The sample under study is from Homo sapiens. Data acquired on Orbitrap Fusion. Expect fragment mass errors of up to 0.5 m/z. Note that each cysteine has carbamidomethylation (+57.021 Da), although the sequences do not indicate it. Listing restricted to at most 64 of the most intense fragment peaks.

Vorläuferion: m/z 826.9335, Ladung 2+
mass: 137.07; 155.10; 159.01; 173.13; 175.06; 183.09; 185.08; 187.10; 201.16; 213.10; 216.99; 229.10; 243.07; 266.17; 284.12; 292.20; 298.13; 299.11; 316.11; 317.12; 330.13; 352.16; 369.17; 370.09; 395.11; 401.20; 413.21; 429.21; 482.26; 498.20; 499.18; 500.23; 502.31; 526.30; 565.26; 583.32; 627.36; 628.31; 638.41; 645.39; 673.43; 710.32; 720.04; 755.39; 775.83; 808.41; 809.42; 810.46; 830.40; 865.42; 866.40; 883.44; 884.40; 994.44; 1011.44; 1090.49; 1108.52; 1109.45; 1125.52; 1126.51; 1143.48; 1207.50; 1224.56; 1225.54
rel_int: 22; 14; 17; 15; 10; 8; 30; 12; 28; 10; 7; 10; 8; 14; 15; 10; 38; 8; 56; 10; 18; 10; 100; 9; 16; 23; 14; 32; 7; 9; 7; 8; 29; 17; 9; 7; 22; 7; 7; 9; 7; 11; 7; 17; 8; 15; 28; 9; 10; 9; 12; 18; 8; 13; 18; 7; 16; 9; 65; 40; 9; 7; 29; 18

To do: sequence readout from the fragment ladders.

The precursor is at m/z 826.9335, its charge is 2+, and its neutral mass is 1651.852 Da.

y ladder (C-terminus first), start = water + proton (19.018):
y(n) 155.10: +136.08 = a stretch that the mass alone does not identify
y(n) 284.12: +129.02 = E
y(n) 413.21: +129.09 = E
y(n) 526.30: +113.09 = L/I
y(n) 627.36: +101.06 = T
y(n) 755.39: +128.03 = K/Q
y(n) 883.44: +128.05 = K/Q
y(n) 1011.44: +128.00 = K/Q
y(n) 1125.52: +114.08 = N
y(n) 1224.56: +99.04 = V
Final y -> MH+: 428.30 = a stretch that the mass alone does not identify

b series, reading in from the N-terminus, initial value a proton (1.007):
b2 201.16: +200.15 = a gap, perhaps A + E, or L/I + S, or T + V
b3 316.11: +114.95 = D
b4 429.21: +113.10 = L/I

These singly charged ions give only part of the sequence: <200.15>DLVN(K/Q)(K/Q)(K/Q)TLEE<136.08>. Mass does not tell L from I, so L stands for either.

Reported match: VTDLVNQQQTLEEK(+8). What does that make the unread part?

- VT: calculated 200.116, observed 200.15
- K(+8): calculated 136.109, observed 136.08
Total: 1651.851 Da calculated, 1651.852 Da from the precursor.

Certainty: confident
Peak identities: 137.07: y1-H2O, 155.10: y1, 173.13: a2, 183.09: b2-H2O, 201.16: b2, 266.17: y2-H2O, 284.12: y2, 298.13: b3-H2O, 316.11: b3, 395.11: y3-H2O, 401.20: a4, 413.21: y3, 429.21: b4, 500.23: a5, 526.30: y4, 627.36: y5, 628.31: y5 13C, 755.39: y6, 865.42: y7-H2O, 866.40: y7-NH3, 883.44: y7, 884.40: y7 13C, 994.44: y8-NH3, 1011.44: y8, 1108.52: y9-NH3, 1109.45: y9-NH3 13C, 1125.52: y9, 1126.51: y9 13C, 1207.50: y10-NH3, 1224.56: y10, 1225.54: y10 13C